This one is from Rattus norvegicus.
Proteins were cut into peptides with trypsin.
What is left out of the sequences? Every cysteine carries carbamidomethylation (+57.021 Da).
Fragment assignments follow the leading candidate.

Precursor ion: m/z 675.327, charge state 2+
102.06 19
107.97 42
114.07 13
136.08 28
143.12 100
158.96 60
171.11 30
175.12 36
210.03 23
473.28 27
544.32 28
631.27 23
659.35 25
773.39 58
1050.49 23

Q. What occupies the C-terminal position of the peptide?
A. That is arginine (R).

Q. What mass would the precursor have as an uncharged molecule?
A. 1348.639 Da, from (m/z − 1.00728) × 2.

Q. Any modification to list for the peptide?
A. Modifications to report: none.

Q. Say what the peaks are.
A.
* 102.06 = imm. E
* 136.08 = imm. Y
* 143.12 = a2
* 171.11 = b2
* 175.12 = y1
* 473.28 = y4
* 544.32 = y5
* 659.35 = y6
* 773.39 = y7
* 1050.49 = y9

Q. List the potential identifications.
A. GIENYNDAAQVR
ID confidence: near certain, 99%

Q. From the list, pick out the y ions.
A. y1, y4, y5, y6, y7 and y9.

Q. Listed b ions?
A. b2.